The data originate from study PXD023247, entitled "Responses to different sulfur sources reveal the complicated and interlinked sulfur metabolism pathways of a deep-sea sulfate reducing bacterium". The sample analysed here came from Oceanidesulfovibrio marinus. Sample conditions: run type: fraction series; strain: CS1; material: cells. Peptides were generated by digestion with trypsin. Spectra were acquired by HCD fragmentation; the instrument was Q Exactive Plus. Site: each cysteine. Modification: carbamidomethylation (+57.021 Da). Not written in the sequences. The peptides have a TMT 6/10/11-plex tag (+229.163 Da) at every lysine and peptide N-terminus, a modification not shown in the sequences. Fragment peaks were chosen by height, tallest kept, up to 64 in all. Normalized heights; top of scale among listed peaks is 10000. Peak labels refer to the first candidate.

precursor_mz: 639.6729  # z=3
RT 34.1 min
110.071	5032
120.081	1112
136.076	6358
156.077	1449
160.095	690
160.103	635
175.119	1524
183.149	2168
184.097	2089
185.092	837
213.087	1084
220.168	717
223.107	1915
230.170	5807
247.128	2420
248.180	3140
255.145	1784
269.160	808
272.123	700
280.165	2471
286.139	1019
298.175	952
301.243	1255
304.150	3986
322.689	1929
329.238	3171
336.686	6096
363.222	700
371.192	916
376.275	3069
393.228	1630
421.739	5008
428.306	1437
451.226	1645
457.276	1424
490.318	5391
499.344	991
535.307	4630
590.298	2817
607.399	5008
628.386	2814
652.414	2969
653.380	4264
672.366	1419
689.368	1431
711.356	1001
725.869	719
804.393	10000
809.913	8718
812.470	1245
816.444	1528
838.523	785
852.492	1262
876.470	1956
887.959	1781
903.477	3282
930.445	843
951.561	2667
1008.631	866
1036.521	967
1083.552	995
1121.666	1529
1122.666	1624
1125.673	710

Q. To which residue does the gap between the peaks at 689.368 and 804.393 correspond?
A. A gap of 115.025 fits aspartate (D), residue mass 115.027.

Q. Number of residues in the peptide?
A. Residue count: 13.

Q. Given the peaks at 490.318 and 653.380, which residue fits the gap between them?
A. Gap of 163.062 observed, consistent with residue mass 163.063 for tyrosine (Y).

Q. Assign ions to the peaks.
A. b6 = 804.39, immonium Y = 136.08, tag ion = 230.17, y2 = 490.32, y3 = 653.38, y5 = 903.48, y1 = 376.28, b4 = 590.30, PIS-H2O internal = 280.17, y4 = 816.44, b5 = 689.37, b9-H2O = 1083.55, PIS internal = 298.18, GDV internal = 272.12

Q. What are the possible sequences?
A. STGDVDPISYYNK
Match confidence: 0.99
Competing matches: none close
Likely also present: VVAEPLVAPR (2+, m/z 640.40): y1 = 175.12, b2 = 428.31, b3 = 499.34, b4 = 628.39, y6 = 652.41, b6 = 838.52, y8 = 852.49, y9 = 951.56, b8 = 1008.63